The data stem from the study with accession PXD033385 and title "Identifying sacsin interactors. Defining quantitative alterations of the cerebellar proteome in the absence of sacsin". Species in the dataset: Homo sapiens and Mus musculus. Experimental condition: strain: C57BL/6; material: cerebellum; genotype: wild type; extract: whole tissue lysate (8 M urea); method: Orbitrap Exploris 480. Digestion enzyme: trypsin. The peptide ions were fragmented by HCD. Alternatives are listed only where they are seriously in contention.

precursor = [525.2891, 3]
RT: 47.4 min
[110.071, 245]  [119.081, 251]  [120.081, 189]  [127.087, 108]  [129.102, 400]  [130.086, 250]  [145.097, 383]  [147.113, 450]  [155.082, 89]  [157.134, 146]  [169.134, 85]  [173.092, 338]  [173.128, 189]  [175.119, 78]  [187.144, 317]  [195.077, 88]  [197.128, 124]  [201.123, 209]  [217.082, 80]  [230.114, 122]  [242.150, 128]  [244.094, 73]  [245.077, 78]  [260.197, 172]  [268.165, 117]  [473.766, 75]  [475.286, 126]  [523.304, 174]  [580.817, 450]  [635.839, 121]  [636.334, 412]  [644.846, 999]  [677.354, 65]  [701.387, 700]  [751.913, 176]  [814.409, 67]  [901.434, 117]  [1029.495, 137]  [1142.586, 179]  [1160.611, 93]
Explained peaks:
ion	m/z
y1 +K	147.113
y2 +L	260.197
y4 +SQ	475.286
y8 2+	473.766
y9 2+ +V	523.304
y10 2+ +D	580.817
y11 2+ +Q	644.846
y12 2+ +I	701.387
y13 2+ +T	751.913
b2 +AT	173.092
y1-H2O	129.102
y1-NH3	130.086
y11-H2O 2+	635.839
y11-NH3 2+	636.334
b2-H2O	155.082
b3-H2O	268.165
a2	145.097
internal IQ	242.150
internal QD	244.094
Leading candidate: ATIQDVLRSDSQLK
Probability: 0.99
Could also be: none
Precursor mass error: -1.1 ppm
Bonds covered: 9 of 13
Precursor neutral mass: 1572.845 Da
Order not fixed by the main ion series: L7-D10, S11-Q12